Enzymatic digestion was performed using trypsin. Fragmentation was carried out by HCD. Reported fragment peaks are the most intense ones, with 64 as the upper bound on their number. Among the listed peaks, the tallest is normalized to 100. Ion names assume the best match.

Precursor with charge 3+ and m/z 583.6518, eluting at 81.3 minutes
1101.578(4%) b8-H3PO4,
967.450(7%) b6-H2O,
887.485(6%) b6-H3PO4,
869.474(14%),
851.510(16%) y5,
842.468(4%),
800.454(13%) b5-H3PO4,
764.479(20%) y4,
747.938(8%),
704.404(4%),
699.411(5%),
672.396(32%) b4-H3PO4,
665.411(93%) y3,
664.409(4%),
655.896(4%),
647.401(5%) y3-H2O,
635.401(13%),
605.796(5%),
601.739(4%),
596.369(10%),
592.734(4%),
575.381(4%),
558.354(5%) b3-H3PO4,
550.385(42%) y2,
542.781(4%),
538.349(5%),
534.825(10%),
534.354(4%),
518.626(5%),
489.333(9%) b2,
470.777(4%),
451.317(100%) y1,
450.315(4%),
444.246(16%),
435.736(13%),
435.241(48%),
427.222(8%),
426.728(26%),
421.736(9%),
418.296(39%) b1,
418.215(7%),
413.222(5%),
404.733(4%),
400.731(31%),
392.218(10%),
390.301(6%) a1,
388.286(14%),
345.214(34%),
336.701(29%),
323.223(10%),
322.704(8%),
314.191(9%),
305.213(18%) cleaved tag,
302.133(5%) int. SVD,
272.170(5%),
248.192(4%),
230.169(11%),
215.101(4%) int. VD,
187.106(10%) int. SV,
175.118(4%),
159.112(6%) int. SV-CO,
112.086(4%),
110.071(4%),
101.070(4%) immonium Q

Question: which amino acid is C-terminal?
K, lysine.

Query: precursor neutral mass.
The expression (m/z − 1.00728) × 3 evaluates to 1747.934 Da.

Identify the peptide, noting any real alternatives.
[+304.2071]-IAS[+79.9663]NQSVDVK[+304.2071], near certain

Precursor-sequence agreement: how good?
Calculated m/z: 583.6528; error: -1.8 ppm.

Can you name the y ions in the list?
y1, y2, y3, y4 and y5.

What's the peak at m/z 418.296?
That's b1 at m/z 418.296, in other words the first residue (I), charge 1+.

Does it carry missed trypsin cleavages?
No.